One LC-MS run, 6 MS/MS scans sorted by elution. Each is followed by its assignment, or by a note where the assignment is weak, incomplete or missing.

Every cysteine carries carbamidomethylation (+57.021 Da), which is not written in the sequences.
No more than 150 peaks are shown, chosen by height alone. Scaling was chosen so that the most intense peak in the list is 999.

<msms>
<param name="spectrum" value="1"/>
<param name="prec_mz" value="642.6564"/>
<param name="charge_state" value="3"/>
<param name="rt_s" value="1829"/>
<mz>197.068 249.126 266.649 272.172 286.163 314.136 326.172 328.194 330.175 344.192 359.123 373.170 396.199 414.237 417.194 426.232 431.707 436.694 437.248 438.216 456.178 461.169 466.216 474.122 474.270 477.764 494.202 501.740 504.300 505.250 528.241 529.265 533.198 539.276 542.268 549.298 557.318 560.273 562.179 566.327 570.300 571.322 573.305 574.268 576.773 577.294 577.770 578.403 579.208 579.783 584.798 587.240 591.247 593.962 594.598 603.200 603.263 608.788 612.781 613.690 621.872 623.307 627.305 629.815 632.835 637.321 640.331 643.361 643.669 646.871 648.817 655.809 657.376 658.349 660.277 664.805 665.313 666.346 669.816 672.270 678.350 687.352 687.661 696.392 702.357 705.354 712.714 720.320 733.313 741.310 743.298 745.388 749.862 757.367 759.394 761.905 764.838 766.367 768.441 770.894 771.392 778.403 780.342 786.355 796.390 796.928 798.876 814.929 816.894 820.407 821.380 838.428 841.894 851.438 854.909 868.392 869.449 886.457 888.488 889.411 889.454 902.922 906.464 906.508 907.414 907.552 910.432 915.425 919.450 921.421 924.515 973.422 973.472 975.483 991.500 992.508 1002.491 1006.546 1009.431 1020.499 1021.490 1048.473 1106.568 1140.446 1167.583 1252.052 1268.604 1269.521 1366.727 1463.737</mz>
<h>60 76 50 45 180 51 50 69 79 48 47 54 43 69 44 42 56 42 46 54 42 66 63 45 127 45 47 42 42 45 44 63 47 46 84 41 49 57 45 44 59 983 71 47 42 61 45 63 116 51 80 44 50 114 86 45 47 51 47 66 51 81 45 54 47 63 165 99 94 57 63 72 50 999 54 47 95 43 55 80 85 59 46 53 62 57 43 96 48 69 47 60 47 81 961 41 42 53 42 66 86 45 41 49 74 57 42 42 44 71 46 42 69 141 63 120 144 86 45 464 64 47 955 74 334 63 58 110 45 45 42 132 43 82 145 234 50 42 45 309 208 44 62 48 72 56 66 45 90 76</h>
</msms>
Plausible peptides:
* LKN(+0.98)GYQDSLFTSPEVAR (confidence 95%)
Fragment assignments: 286.163: y5(2+); 314.136: internal SPE; 326.172: internal PEV; 328.194: y3-17; 414.237: b4; 474.270: y4; 501.740: b9-18(2+); 549.298: a5; 560.273: b5-17; 571.322: y5; 577.294: b5; 640.331: y6-18; 658.349: y6; 669.816: b12-17(2+); 687.352: b6-18; 705.354: b6; 759.394: y7; 889.411: b8-18; 889.454: y8-17; 906.464: y8; 907.414: b8; 992.508: a9; 1002.491: b9-18; 1020.499: b9; 1106.568: y10; 1167.583: b10; 1268.604: b11

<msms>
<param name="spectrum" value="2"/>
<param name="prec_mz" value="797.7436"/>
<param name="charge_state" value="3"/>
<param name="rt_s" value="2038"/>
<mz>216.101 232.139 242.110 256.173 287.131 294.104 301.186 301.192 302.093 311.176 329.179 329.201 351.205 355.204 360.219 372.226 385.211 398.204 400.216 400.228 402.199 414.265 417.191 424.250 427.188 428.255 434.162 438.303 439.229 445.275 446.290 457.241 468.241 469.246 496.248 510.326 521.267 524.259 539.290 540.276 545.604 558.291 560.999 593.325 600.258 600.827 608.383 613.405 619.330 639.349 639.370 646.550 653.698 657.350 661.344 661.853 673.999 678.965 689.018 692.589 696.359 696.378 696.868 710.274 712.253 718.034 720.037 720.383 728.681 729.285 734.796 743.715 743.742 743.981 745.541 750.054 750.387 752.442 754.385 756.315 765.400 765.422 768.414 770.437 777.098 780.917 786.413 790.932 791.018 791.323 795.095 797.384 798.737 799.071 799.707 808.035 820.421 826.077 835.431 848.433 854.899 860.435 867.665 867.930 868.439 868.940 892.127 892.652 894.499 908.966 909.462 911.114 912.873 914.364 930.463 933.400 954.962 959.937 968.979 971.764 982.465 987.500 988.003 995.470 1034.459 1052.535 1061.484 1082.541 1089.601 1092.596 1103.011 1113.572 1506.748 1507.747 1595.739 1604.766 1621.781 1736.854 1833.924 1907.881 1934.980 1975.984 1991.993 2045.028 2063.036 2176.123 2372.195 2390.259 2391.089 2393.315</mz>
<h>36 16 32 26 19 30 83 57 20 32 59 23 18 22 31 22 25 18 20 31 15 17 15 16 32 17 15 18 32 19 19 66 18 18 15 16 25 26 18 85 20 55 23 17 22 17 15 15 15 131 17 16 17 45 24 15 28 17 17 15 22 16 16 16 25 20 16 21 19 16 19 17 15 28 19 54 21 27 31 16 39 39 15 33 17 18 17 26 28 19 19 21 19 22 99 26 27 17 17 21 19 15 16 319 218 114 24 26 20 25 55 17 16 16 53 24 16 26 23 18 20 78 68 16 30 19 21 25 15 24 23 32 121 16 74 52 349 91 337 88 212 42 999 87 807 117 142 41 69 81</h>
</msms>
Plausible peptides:
* SGALAGTVLN(+0.98)DANNQAKATFDLAK (confidence 45%)
* SGALAGTVLNDANN(+0.98)QAKATFDLAK (confidence 15%)
* SGALAGTVLNDAN(+0.98)NQAKATFDLAK (confidence 10%)
Fragment assignments (first sequence): 216.101: b3; 301.186: a4; 311.176: b4-18; 329.179: b4; 372.226: a5; 400.216: b5; 428.255: y4-18; 439.229: b6-18; 457.241: b6; 540.276: b7-18; 558.291: b7; 593.325: y5; 639.349: b8-18; 657.350: b8; 696.359: y13(2+); 752.442: b9-18; 765.422: y7; 770.437: b9; 867.930: y16(2+); 868.439: y16(2+) 13C; 868.940: y16(2+) 13C2; 908.966: y17-17(2+); 982.465: b11-18; 987.500: y19-18(2+); 988.003: y19-18(2+) 13C; 1092.596: y10; 1506.748: y14; 1507.747: y14 13C; 1604.766: y15-17; 1621.781: y15; 1833.924: y17; 1934.980: y18; 1991.993: y19; 2045.028: y20-18; 2063.036: y20; 2176.123: y21

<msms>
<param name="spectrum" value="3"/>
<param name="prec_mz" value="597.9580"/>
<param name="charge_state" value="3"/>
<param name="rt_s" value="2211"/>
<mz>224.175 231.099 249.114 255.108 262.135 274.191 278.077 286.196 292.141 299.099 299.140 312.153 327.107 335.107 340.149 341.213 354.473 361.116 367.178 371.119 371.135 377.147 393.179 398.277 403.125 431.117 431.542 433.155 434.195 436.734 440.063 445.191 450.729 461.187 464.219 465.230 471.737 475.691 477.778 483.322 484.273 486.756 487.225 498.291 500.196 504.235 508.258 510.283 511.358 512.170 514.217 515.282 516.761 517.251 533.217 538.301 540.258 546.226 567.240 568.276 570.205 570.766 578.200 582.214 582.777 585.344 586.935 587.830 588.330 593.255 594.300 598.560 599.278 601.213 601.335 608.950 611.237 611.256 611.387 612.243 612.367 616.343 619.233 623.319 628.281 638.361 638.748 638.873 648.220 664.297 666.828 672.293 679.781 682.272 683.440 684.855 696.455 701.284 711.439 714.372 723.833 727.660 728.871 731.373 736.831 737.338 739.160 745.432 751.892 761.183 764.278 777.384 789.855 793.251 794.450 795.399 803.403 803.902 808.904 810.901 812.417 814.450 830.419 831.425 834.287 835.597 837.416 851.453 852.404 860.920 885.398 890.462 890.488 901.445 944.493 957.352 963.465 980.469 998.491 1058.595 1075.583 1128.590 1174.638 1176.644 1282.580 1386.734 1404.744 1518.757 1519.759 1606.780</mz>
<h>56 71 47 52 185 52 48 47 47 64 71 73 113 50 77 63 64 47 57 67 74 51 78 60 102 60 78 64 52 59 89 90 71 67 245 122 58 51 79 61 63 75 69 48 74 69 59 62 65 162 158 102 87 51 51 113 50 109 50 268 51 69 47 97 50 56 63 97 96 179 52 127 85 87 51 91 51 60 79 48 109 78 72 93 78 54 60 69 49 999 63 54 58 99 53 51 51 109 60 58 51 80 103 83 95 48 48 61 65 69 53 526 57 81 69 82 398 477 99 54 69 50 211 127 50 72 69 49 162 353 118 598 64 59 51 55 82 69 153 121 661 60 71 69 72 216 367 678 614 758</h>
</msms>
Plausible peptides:
* ANSDETVGKLIAEAMDK (confidence 90%)
Fragment assignments: 231.099: internal ET; 255.108: b3-18; 262.135: y2; 371.119: b4-17; 393.179: y3; 398.277: internal VGKL; 433.155: internal SDET; 436.734: y8-18(2+); 445.191: internal DETV; 464.219: y4; 508.258: b10(2+); 538.301: y10(2+); 587.830: y11(2+); 588.330: y11(2+) 13C; 593.255: y5; 601.213: b6-17; 638.361: y12(2+); 664.297: y6; 777.384: y7; 795.399: y15-17(2+); 803.902: y15(2+); 852.404: y16-17(2+); 860.920: y16(2+); 885.398: b9-17; 890.462: y8; 998.491: b10-17; 1075.583: y10; 1128.590: b11; 1174.638: y11; 1386.734: y13-18; 1404.744: y13; 1606.780: y15

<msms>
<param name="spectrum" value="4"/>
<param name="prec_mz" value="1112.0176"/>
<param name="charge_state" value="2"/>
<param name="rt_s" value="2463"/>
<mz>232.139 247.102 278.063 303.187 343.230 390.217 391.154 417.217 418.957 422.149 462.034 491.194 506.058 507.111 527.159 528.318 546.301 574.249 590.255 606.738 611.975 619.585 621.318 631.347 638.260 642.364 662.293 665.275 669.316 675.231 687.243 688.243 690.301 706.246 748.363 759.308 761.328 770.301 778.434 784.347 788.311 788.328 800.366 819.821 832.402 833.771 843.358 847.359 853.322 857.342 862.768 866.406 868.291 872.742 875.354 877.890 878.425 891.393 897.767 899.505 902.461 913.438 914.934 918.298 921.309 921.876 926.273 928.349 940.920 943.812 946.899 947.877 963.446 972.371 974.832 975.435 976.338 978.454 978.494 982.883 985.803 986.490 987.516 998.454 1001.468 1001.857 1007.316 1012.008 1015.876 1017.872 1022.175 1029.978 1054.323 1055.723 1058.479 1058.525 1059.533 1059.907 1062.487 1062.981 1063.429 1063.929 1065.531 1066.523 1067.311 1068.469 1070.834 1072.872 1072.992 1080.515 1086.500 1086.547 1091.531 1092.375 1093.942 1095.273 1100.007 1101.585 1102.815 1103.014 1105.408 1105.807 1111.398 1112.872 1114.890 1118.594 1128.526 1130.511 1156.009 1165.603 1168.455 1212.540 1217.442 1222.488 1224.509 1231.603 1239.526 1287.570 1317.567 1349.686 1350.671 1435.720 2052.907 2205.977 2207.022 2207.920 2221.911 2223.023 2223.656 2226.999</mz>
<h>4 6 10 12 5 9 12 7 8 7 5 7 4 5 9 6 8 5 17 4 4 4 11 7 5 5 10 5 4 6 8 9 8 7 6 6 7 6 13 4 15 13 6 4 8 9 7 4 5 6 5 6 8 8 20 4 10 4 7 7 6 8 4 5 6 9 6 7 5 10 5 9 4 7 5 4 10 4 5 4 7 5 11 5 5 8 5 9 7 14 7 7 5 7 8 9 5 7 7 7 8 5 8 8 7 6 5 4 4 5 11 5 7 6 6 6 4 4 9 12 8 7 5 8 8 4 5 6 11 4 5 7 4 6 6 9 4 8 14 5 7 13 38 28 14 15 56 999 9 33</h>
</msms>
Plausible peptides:
* GIGGDDSWSPSVSAEFQLSAGR (confidence 60%)
Fragment assignments: 232.139: y2; 390.217: y4; 631.347: y6; 770.301: b8-18; 778.434: y7; 788.328: b8; 847.359: a9; 857.342: b9-18; 875.354: b9; 978.494: y9; 998.454: y19(2+); 1065.531: y10; 1103.014: parent-18(2+); 1435.720: y14; 2052.907: y20; 2223.023: parent

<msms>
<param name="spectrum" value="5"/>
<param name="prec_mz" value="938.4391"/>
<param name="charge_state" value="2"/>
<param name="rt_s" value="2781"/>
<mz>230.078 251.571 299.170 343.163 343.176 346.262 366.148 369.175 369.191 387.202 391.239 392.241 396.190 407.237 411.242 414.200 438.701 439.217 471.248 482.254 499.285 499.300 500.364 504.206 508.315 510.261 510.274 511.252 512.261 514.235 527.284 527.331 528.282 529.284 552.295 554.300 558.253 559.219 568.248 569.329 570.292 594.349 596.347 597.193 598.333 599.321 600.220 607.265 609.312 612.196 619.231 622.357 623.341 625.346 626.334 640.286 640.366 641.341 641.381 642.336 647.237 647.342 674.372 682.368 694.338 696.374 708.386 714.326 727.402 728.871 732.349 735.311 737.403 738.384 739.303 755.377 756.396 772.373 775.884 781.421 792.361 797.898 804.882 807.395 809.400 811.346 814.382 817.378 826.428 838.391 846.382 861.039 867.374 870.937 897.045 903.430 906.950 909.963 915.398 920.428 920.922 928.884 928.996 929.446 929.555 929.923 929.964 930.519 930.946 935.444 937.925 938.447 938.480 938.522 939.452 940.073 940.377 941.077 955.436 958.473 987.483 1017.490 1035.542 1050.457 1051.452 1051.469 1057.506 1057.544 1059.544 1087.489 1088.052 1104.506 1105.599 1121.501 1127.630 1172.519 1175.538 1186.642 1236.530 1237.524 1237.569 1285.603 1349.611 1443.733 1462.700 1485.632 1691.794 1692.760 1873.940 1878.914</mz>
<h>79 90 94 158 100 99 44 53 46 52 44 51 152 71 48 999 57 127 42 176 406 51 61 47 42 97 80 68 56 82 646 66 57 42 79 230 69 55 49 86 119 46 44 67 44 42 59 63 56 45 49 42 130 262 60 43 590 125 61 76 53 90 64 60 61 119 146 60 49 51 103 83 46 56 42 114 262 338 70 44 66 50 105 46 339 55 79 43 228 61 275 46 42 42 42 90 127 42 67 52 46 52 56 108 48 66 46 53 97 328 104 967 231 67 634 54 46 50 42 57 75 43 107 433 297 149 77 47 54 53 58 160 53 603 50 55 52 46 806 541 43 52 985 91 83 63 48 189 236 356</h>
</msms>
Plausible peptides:
* AINDLLDADYMAYM(+15.99)LK (confidence 80%)
* AINDLLDADYM(+15.99)AYMLK (confidence 20%)
Fragment assignments (first sequence): 230.078: internal ND; 299.170: b3; 343.163: internal IND; 366.148: internal YMA; 396.190: b4-18; 407.237: y3; 414.200: b4; 499.285: a5; 510.261: b5-17; 527.284: b5; 570.292: y4; 622.357: b6-18; 623.341: b6-17; 640.366: b6; 641.341: y5; 772.373: y6; 809.400: b8-17; 814.382: y14-64(2+); 826.428: b8; 846.382: y14(2+); 929.446: parent-18(2+); 929.923: parent-17(2+); 935.444: y7; 938.447: parent(2+); 1050.457: y8; 1051.452: y8 13C; 1051.469: y8 13C; 1057.506: y9-64; 1087.489: b10-17; 1104.506: b10; 1121.501: y9; 1236.530: y10; 1237.524: y10 13C; 1349.611: y11; 1462.700: y12; 1691.794: y14

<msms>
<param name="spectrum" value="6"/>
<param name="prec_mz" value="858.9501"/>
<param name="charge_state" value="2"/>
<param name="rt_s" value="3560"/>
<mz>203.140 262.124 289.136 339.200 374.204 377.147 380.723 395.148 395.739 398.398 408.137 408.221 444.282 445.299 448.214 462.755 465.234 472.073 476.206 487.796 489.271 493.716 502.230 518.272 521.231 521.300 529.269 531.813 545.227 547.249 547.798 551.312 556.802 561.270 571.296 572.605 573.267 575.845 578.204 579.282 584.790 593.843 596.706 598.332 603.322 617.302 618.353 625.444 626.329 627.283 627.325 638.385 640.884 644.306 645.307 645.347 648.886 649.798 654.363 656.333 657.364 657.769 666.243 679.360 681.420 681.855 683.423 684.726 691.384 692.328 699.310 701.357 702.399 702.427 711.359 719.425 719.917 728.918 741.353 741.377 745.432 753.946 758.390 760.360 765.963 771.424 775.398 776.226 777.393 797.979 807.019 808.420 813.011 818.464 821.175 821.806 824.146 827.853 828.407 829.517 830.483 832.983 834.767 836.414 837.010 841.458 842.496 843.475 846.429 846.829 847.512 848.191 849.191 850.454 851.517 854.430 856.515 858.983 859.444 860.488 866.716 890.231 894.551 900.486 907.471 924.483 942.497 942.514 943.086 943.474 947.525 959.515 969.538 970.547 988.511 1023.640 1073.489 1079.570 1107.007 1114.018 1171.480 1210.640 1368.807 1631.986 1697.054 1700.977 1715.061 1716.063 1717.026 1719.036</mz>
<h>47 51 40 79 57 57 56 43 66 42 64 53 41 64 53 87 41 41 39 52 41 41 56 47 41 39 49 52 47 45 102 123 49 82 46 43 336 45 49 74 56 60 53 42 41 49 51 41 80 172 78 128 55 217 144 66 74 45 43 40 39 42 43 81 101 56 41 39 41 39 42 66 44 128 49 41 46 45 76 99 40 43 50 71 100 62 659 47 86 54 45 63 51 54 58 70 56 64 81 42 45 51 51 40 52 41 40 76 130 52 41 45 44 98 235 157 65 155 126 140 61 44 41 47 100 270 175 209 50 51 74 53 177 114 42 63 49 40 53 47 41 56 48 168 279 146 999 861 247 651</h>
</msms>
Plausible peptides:
* GTFPQLNLAPVNFDAL (confidence 85%)
Fragment assignments: 203.140: y2; 465.234: y4; 561.270: y5-18; 579.282: y5; 626.329: b6-18; 741.353: b7-17; 758.390: b7; 775.398: y7; 846.429: y8; 850.454: parent-17(2+); 854.430: b8-17; 924.483: b9-18; 942.497: b9; 959.515: y9

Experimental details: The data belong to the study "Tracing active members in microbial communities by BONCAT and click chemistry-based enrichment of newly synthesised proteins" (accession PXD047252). Species listed for the study: Saccharomyces cerevisiae and Escherichia coli str. K-12 substr. W3110. The sample: extract: newly synthesised protein eluate (amino acid-blocked streptavidin beads). The digestion used trypsin. For these measurements the instrument was Bruker Daltonics timsTOF series.